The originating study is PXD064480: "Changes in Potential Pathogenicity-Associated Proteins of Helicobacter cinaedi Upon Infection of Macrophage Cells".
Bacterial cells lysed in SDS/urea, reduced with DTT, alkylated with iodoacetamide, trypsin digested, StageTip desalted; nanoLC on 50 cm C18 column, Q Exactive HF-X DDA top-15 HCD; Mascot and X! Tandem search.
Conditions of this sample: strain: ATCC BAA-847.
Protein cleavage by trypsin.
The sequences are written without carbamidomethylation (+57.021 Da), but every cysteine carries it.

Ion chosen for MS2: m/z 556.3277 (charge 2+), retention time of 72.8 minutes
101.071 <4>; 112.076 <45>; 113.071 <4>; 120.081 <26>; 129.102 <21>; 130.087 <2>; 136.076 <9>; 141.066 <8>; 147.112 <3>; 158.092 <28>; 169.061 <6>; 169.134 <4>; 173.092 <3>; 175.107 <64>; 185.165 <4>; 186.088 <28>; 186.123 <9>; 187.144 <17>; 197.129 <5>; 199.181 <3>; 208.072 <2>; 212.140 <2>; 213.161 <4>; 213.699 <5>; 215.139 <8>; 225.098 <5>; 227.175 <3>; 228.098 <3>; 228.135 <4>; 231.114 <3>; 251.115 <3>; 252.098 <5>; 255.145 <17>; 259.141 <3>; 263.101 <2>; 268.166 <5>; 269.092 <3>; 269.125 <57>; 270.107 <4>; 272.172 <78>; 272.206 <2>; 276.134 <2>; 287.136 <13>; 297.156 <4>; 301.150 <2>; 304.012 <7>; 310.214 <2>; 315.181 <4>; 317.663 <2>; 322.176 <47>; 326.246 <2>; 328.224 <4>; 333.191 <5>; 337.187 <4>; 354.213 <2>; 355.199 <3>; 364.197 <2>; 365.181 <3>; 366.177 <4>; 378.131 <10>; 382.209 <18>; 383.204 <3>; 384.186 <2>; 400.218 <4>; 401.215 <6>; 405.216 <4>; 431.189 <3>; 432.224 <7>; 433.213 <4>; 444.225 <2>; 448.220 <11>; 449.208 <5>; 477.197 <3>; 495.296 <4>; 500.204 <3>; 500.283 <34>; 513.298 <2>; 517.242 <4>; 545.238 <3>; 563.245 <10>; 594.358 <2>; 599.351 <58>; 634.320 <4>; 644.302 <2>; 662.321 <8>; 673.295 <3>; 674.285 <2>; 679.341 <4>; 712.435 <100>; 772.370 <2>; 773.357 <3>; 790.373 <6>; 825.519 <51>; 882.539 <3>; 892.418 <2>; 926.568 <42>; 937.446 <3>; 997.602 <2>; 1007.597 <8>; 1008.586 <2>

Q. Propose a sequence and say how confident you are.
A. NATILVVEPR
Est. probability: 99%
Close rivals: nothing close

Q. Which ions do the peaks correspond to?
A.
y6: 712.435
y2: 272.172
y5: 599.351
b3-H2O: 269.125
y7: 825.519
y8: 926.568
y4: 500.283
b2: 186.088
a2: 158.092
b4-H2O: 382.209
y2-NH3: 255.145
int(TI-CO): 187.144
b3: 287.136
int(TI): 215.139
y3: 401.215
b2-NH3: 169.061
int(TI-H2O): 197.129
int(TIL): 328.224
b5-H2O: 495.296
b3-NH3: 270.107
b4: 400.218
int(LV): 213.161
int(LV-CO): 185.165
y3-H2O: 383.204
int(IL): 227.175
int(IL-CO): 199.181
a3: 259.141
int(AT): 173.092
b6-H2O: 594.358
int(TIL-H2O): 310.214
b5: 513.298
y3-NH3: 384.186
y9: 997.602
int(ILV): 326.246

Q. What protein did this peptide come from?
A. Multifunctional fusion protein (rpoB, A0ABN0B7Z4), residues 2345 to 2354.

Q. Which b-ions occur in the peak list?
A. b2, b3, b4 and b5.